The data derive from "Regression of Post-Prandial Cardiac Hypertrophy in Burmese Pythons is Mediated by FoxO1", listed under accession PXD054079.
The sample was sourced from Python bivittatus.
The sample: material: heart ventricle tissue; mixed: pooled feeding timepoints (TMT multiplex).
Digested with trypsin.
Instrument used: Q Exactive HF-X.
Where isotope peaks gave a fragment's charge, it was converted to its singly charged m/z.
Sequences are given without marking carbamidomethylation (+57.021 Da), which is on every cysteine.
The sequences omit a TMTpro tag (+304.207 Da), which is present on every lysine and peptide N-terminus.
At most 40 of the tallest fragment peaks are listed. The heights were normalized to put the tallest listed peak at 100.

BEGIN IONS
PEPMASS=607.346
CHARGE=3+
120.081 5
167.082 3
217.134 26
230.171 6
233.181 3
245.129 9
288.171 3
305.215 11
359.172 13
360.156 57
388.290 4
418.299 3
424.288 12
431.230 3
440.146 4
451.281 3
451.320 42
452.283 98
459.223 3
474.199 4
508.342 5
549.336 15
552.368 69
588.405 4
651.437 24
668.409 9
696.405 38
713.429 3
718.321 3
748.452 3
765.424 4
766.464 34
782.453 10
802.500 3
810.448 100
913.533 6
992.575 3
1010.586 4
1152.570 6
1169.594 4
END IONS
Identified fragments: 451.32 y1 +K, 552.37 y2 +T, 651.44 y3 +V, 766.46 y4 +D, 913.53 y5 +F, 1010.59 y6 +P, 452.28 b1 +F, 549.34 b2 +P, 696.41 b3 +F, 810.45 b4 +N, 1169.59 b7 +PFD, 748.45 y4-H2O, 992.58 y6-H2O, 1152.57 b7-NH3, 424.29 a1, 668.41 a3, 782.45 a4, 217.13 int PF-CO, 245.13 int PF, 359.17 int PFN, 360.16 int PFD, 459.22 int PFDV, 474.20 int NPFD, 718.32 int PFNPFD, 120.08 F immonium, 305.22 tag ion
Ranking:
1. FPFNPFDVTK (99%)
Molecular formula: C76[13C]14H132N14[15N]4O21 | Matched intensity: 92% | Cleavages seen: 9 of 9 | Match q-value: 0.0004 | Source protein: Catalase (CAT, A0A9F2WGG4) | Neutral mass: 1819.016 Da